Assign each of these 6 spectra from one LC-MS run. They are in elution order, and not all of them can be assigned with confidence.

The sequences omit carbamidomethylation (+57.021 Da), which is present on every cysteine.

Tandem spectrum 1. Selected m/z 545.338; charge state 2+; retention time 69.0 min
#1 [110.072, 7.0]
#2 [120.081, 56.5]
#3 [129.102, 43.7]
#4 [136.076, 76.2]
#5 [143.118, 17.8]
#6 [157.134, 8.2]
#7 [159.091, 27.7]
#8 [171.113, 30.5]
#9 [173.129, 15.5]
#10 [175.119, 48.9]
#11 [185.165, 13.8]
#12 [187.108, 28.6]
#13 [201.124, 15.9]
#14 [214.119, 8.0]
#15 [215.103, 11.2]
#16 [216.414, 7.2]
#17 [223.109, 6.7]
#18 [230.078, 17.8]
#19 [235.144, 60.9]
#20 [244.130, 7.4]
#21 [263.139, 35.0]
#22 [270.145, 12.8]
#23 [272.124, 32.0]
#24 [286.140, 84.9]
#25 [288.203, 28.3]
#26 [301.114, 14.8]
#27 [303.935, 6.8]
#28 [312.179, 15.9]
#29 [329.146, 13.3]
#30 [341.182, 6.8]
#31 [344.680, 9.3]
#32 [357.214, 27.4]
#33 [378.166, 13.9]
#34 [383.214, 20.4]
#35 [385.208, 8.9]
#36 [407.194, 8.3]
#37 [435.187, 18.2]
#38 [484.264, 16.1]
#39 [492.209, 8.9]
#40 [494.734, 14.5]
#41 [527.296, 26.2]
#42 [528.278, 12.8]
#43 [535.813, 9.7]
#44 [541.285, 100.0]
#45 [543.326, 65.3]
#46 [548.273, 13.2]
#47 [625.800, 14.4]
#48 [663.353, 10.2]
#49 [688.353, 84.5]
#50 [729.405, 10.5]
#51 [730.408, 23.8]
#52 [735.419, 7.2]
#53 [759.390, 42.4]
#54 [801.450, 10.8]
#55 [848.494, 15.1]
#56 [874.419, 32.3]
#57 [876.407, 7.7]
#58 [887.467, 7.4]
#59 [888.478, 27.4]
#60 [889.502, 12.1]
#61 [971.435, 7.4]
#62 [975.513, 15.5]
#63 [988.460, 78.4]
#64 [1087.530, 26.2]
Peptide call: KIIAFALEGK
Chance of being right: 60%
Other possibilities: another sequence or form - 40%
Assigned peaks: {"120.08": "Imm-F", "129.10": "y(1)-H2O", "187.11": "y(2)-NH3", "848.49": "y(8)"}
Probably co-isolated: LGDVYVNDAFGTAHR, charge 3, m/z 545.60; its peaks: b(2) 171.11, y(1) 175.12, b(3) 286.14, y(2) 312.18, y(3) 383.21, b(4) 385.21, y(4) 484.26, y(5) 541.29, b(5) 548.27, y(6) 688.35, y(7) 759.39, y(8) 874.42, b(8) 876.41, y(9) 988.46, y(10) 1087.53

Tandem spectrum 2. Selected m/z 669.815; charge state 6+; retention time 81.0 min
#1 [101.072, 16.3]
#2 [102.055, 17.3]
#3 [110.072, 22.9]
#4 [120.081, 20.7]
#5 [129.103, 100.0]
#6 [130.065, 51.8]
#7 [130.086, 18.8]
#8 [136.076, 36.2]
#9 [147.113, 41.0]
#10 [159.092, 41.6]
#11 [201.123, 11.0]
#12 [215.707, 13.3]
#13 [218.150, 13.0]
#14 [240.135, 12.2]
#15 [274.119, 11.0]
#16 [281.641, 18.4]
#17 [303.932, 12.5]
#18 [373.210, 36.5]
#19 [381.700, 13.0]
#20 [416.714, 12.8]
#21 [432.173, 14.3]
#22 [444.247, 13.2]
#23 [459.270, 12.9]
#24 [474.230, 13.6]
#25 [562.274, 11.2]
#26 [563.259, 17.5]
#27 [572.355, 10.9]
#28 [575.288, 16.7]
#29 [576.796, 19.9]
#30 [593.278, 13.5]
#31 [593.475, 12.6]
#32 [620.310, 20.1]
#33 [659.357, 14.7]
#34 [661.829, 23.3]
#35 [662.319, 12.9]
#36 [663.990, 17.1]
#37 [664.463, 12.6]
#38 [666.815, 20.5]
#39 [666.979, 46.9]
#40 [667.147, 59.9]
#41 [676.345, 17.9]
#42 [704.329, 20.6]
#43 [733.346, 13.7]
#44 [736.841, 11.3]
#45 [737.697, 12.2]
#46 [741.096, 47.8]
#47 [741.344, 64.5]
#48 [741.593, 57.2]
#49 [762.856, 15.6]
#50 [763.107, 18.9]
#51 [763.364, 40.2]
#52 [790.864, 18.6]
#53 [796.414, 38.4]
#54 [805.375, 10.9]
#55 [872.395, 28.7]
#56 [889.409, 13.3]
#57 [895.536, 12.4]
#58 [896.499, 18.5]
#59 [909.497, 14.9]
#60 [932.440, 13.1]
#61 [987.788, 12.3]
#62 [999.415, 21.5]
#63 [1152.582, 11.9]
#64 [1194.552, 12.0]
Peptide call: QSQVHLSWSPAEDHNSPIEKYDIEFEDKEMAPEK
Chance of being right: 90%
Chemical formula: C176H261N45O61S
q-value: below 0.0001
Taxon: Mus musculus
Assigned peaks: {"101.07": "a(1)", "102.06": "Imm-E", "110.07": "Imm-H", "120.08": "Imm-F", "129.10": "y(1)-H2O", "130.09": "y(1)-NH3", "136.08": "Imm-Y", "147.11": "y(1)", "159.09": "Imm-W", "201.12": "internal-LS", "274.12": "internal-SW", "281.64": "b(5)-H2O²⁺", "373.21": "y(3)", "381.70": "b(7)-H2O²⁺", "416.71": "y(7)²⁺", "444.25": "y(4)", "474.23": "y(8)²⁺", "562.27": "b(5)-H2O", "563.26": "b(5)-NH3", "575.29": "y(5)", "666.82": "precursor-H2O⁶⁺", "666.98": "precursor-NH3⁶⁺", "667.15": "precursor-NH3⁶⁺+i", "676.35": "b(6)-NH3", "704.33": "y(6)", "733.35": "b(13)²⁺", "737.70": "y(18)³⁺", "790.86": "y(13)²⁺", "872.40": "y(14)²⁺", "987.79": "y(25)³⁺"}

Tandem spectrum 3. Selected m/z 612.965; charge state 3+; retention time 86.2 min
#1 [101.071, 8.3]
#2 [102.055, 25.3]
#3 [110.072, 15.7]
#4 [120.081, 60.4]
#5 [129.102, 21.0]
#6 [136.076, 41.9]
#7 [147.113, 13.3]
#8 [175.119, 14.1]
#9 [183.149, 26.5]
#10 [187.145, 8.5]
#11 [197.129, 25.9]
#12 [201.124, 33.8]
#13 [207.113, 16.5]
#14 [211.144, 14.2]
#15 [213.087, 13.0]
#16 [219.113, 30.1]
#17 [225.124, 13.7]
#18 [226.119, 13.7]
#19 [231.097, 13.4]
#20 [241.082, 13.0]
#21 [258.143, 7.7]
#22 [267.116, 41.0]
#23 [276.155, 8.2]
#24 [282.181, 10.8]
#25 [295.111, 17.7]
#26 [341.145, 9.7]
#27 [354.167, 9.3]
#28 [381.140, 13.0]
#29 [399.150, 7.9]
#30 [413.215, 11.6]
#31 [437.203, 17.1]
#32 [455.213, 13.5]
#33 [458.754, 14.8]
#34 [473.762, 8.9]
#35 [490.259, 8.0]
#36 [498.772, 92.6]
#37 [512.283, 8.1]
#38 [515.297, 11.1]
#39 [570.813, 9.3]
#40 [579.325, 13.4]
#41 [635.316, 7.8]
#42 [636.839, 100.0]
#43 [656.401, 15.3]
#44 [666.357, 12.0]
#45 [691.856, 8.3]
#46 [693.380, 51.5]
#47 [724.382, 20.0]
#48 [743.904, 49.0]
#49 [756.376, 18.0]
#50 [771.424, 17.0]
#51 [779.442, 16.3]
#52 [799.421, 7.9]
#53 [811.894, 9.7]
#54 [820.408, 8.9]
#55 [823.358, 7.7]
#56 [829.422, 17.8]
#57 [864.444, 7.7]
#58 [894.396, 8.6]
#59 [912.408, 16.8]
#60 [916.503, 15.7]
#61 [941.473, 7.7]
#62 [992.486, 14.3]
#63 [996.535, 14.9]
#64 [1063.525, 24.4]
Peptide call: EEASFPIAYSMVVHEK
Chance of being right: 90%
Chemical formula: C83H125N19O26S
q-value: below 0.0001
Taxon: Mus musculus
Assigned peaks: {"102.06": "a(1)", "110.07": "Imm-H", "120.08": "Imm-F", "129.10": "y(1)-H2O", "136.08": "Imm-Y", "147.11": "y(1)", "207.11": "y(3)²⁺", "231.10": "a(2)", "241.08": "b(2)-H2O", "258.14": "y(2)-H2O", "276.16": "y(2)", "282.18": "internal-PIA", "399.15": "b(4)-H2O", "413.22": "y(3)", "512.28": "y(4)", "724.38": "y(6)-H2O", "829.42": "y(7)", "992.49": "y(8)", "1063.53": "y(9)"}

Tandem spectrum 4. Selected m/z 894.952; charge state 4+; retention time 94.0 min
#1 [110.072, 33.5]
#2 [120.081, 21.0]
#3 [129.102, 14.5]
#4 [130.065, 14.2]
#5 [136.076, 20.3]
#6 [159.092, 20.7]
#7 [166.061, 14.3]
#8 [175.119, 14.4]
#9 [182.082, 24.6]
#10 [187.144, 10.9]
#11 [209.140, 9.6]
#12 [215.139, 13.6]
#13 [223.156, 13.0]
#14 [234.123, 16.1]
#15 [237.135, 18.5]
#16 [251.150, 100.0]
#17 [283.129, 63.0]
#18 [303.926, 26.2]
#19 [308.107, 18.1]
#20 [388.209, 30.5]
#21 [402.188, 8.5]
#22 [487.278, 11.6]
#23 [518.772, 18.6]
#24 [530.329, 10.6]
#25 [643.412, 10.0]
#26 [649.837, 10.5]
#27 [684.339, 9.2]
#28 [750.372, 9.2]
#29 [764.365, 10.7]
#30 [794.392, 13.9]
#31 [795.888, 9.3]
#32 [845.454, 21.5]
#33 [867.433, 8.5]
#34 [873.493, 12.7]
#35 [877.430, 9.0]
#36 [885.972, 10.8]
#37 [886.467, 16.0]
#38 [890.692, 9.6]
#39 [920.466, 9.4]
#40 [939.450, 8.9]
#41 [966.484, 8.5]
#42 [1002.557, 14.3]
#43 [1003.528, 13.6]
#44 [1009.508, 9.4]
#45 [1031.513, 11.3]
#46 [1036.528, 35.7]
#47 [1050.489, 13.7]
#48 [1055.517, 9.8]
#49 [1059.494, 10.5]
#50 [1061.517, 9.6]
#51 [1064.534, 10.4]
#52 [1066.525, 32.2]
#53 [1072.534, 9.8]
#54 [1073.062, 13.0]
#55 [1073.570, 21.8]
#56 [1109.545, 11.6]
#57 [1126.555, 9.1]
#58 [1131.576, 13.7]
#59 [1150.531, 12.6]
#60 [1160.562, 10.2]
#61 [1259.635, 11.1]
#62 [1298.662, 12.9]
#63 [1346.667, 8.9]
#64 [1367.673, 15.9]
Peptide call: LHHVSSLAWLDEHTLVTTSHDASVKEWTITY
Chance of being right: 90%
Chemical formula: C162H242N42O50
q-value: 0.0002
Taxon: Mus musculus
Assigned peaks: {"110.07": "Imm-H", "136.08": "Imm-Y", "159.09": "Imm-W", "182.08": "y(1)", "223.16": "a(2)", "251.15": "b(2)", "283.13": "y(2)", "388.21": "b(3)", "487.28": "b(4)", "845.45": "b(8)", "890.69": "precursor-NH3⁴⁺", "1064.53": "b(19)²⁺", "1109.55": "y(29)³⁺", "1259.64": "b(11)"}

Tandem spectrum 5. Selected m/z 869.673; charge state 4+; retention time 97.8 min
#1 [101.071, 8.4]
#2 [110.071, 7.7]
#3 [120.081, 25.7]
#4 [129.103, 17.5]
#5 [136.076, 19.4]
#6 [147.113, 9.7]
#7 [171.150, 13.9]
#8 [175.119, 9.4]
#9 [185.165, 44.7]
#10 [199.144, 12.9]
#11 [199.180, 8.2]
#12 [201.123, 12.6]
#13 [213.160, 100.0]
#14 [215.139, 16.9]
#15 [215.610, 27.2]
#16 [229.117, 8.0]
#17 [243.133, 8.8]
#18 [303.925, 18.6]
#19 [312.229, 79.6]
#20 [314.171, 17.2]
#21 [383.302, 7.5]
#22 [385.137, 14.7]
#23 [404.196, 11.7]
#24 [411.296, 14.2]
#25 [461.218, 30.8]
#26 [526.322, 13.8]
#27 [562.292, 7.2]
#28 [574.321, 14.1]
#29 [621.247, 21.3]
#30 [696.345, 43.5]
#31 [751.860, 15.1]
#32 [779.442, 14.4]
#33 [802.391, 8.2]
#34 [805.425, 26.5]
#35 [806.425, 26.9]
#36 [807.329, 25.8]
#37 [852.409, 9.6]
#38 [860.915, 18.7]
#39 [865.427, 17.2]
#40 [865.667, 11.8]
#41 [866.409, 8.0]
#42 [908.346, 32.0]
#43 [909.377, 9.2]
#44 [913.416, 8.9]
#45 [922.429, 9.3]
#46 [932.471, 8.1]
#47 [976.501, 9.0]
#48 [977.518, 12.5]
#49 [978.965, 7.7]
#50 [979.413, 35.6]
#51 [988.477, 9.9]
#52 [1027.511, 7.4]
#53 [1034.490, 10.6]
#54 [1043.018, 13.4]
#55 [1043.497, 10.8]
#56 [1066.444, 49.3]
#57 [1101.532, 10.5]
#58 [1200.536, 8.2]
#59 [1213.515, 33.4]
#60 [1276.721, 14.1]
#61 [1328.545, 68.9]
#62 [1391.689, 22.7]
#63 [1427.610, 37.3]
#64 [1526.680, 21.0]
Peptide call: EIFFHYSEFKGDLETLQPGDDVEFTIKDR
Chance of being right: 90%
Chemical formula: C159H231N37O51
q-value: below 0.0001
Taxon: Mus musculus
Assigned peaks: {"101.07": "Imm-Q", "110.07": "Imm-H", "120.08": "Imm-F", "136.08": "Imm-Y", "175.12": "y(1)", "215.14": "a(2)", "243.13": "b(2)", "385.14": "internal-PGDD", "696.35": "y(12)²⁺", "751.86": "y(13)-NH3²⁺", "779.44": "y(6)", "865.43": "precursor-NH3⁴⁺", "913.42": "b(15)-H2O²⁺", "922.43": "b(15)²⁺", "978.97": "b(16)²⁺", "1034.49": "b(17)-NH3²⁺", "1200.54": "b(9)", "1391.69": "y(12)"}
Probably co-isolated: LVVVDFSATWCGPCK, charge 2, m/z 869.92; its peaks: y(1) 147.11, b(2) 213.16, b(3) 312.23, y(3) 404.20, b(4) 411.30, y(4) 461.22, b(5) 526.32, y(5) 621.25, y(6) 807.33, y(8) 979.41, y(9) 1066.44, y(10) 1213.52, y(11) 1328.55, y(12) 1427.61, y(13) 1526.68

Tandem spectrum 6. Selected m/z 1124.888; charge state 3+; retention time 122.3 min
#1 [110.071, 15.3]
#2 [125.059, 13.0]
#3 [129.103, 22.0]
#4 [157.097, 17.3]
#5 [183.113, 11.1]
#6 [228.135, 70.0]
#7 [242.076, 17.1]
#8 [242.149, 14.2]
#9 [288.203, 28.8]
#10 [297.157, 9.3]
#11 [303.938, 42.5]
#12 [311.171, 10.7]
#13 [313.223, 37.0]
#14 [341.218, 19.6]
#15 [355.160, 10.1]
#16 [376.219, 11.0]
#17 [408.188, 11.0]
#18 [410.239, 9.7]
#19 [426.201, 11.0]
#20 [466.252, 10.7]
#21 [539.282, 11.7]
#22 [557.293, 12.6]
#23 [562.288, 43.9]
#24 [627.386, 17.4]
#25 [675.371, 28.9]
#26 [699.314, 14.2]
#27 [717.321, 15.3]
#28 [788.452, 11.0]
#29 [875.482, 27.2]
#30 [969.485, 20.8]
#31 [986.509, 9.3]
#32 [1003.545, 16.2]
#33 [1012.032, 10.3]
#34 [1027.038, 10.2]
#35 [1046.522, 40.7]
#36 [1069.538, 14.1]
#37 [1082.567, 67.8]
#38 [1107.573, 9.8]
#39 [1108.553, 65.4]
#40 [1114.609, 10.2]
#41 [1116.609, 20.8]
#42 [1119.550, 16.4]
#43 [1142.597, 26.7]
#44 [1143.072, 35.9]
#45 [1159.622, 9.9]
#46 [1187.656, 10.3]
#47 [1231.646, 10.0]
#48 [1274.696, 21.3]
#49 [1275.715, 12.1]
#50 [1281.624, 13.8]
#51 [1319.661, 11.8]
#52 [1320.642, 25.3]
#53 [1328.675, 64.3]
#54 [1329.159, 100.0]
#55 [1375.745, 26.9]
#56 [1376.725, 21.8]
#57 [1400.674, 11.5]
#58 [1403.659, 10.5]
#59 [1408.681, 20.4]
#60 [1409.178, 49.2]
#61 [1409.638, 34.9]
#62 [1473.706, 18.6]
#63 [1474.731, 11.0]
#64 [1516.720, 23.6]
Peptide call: VGALSECPFQGDDSIHNAVTSALQSILGEQTK
Chance of being right: 99%
Chemical formula: C143H230N40O52S
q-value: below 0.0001
Taxon: Mus musculus
Assigned peaks: {"110.07": "Imm-H", "129.10": "a(2)", "157.10": "b(2)", "228.14": "b(3)", "242.15": "internal-GAL", "313.22": "a(4)", "341.22": "b(4)", "376.22": "y(3)", "410.24": "b(5)-H2O", "539.28": "b(6)-H2O", "557.29": "b(6)", "562.29": "y(5)", "675.37": "y(6)", "699.31": "b(7)-H2O", "717.32": "b(7)", "788.45": "y(7)", "875.48": "y(8)", "986.51": "y(9)-NH3", "1003.55": "y(9)", "1187.66": "y(11)", "1274.70": "y(12)", "1319.66": "y(25)-H2O²⁺", "1328.68": "y(25)²⁺", "1375.75": "y(13)", "1408.68": "y(26)²⁺", "1409.18": "y(26)²⁺+i", "1516.72": "y(28)²⁺"}

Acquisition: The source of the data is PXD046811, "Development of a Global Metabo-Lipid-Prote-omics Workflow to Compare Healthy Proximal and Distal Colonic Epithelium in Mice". The sample originates from Mus musculus. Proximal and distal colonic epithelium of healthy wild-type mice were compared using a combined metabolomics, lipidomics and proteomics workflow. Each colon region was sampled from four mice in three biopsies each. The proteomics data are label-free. Sample conditions: genotype: wild type; health: healthy. Digestion was done with trypsin. Measured on Q Exactive HF-X (HCD).